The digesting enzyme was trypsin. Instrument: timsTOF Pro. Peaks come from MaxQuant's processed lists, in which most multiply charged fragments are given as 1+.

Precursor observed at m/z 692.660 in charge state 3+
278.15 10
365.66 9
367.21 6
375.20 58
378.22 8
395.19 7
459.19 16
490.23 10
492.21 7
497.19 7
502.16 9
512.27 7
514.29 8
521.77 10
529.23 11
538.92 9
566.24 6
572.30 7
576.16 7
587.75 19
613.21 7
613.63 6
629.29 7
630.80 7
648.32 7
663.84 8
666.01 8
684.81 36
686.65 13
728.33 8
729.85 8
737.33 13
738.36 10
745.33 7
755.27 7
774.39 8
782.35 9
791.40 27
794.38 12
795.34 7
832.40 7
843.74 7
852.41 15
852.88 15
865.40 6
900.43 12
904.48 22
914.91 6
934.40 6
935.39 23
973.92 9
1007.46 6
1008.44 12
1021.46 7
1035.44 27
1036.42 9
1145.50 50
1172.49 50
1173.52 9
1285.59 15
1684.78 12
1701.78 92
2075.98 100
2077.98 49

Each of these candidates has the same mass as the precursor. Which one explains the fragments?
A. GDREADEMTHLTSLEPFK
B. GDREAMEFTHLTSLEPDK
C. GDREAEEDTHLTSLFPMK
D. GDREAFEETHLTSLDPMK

D, which is GDREAFEETHLTSLDPMK. Matched b and y ions: 1 for A, 2 for B, 4 for C and 12 for D.

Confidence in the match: near certain
Fragment assignments:
278.15  y2
375.20  y3
490.23  y4
512.27  y9-H2O++
529.23  b5
684.81  b12-H2O++
686.65  precursor-H2O+++
728.33  b13-H2O++
737.33  b13++
791.40  y7
865.40  y15-H2O++
904.48  y8
934.40  b8
1035.44  b9
1172.49  b10
1285.59  b11
1701.78  b15
2075.98  precursor